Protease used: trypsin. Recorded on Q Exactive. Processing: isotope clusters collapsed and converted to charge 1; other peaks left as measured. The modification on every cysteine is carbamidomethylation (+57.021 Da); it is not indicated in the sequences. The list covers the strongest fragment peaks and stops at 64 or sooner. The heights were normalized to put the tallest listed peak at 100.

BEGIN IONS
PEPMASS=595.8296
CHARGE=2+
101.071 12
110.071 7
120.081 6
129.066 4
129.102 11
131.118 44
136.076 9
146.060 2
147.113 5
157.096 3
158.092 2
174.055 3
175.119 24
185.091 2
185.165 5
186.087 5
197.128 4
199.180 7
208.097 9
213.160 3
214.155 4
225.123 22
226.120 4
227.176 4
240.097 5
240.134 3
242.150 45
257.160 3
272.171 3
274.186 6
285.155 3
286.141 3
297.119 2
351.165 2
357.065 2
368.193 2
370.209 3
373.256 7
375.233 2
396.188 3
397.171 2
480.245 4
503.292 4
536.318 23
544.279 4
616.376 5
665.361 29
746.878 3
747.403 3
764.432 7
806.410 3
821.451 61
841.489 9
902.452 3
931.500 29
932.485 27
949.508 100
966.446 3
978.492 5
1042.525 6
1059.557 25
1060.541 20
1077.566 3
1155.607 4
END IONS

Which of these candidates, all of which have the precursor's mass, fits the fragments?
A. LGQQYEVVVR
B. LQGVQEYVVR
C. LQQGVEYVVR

C
In terms of matched b and y ions, the counts are 5 for A, 8 for B and 11 for C.

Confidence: almost certain
Fragment ions: imm Q (101.071), int(GV-CO) (129.102), imm Y (136.076), int(GV) (157.096), y1-NH3+ (158.092), y1+ (175.119), int(QG) (186.087), a2+ (214.155), b2-NH3+ (225.123), b2+ (242.150), y2-NH3+ (257.160), y2+ (274.186), int(QGV) (285.155), int(GVE) (286.141), b3+ (370.209), y3+ (373.256), y4+ (536.318), y5+ (665.361), y6-NH3+ (747.403), y6+ (764.432), y7+ (821.451), y8-H2O+ (931.500), y8-NH3+ (932.485), y8+ (949.508), y9-H2O+ (1059.557), y9-NH3+ (1060.541), y9+ (1077.566)